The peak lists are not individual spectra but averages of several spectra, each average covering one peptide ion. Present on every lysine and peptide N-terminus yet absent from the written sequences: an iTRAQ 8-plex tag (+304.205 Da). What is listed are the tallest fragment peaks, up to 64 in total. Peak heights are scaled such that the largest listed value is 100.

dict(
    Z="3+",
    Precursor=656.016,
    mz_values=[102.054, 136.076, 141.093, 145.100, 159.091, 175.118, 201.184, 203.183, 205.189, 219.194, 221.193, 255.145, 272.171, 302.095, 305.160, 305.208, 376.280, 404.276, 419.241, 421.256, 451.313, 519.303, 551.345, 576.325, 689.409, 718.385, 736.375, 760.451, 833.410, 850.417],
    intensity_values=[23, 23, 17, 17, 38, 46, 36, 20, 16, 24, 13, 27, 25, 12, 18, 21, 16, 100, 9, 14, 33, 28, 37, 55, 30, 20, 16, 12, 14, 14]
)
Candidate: VDGIAENLNWEVFR (99%)
Modified residues: only the fixed ones
Calculated mass: 1965.0263 Da
Intensity explained: 58%
Bond coverage: 9 of 13
Taxon: Arabidopsis thaliana
Marked peaks:
ion	m/z
imm. E	102.054
imm. W	159.091
y1	175.118
y2-NH3	305.160
tag ion	305.208
a1	376.280
b1	404.276
y3	421.256
b2	519.303
b3	576.325
b4	689.409
y5	736.375
b5	760.451
y6-NH3	833.410
y6	850.417

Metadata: Sample from Arabidopsis thaliana. Fragment ions were generated by HCD.